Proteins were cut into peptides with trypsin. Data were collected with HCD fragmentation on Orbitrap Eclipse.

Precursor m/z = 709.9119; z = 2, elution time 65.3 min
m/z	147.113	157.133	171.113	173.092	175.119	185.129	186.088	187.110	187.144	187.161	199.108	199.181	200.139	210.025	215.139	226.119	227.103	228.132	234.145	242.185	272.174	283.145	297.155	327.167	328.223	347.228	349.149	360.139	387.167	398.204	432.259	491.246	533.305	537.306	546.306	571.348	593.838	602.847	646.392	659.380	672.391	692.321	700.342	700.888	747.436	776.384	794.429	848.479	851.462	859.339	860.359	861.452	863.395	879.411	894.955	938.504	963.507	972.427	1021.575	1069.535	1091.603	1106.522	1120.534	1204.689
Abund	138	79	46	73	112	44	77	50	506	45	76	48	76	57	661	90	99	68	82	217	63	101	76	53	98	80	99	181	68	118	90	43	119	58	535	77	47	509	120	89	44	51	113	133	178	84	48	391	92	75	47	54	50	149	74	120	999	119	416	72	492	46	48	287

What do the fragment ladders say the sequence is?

Precursor record: m/z 709.9119 | charge 2+ | neutral mass 1417.809 Da.

y series, C-terminal residue first, counted from water plus a proton (19.018):
y1 175.119: +156.101 = R
y? 432.259: +257.140 = a gap consistent with E + K, or R + T
y? 533.305: +101.046 = T
y? 646.392: +113.087 = L/I
y? 747.436: +101.044 = T
y? 848.479: +101.043 = T
y? 963.507: +115.028 = D
y? 1091.603: +128.096 = K
y? 1204.689: +113.086 = L/I
Intact peptide (MH+) less the final y ion: 214.13 = a gap consistent with L/I + T

b series read N-terminus first; origin at a proton (1.007):
b2 215.139: +214.132 = a gap consistent with L/I + T
b3 328.223: +113.084 = L/I
b5 571.348: +243.125 = a gap consistent with D + K, or R + S
b6 672.391: +101.043 = T

Together the steps give [gap 214.132]LKDTTLT[gap 257.140]R, with each open stretch written as its mass. L = Leu or Ile.

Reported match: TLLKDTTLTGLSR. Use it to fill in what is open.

214.132: TL, 214.132 by calculation
257.140: GLS, 257.138 by calculation
Its calculated mass is 1417.814 Da, and the precursor gives 1417.809.

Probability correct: 99%
Peak assignments:
int GL	171.113
y1	175.119
a2	187.144
b2	215.139
int LK	242.185
b3	328.223
y4	432.259
y5	533.305
y10-H2O^2	537.306
y10^2	546.306
b5	571.348
y11-H2O^2	593.838
y11^2	602.847
y6	646.392
b6	672.391
y7	747.436
y8	848.479
y9	963.507
y10	1091.603
y11	1204.689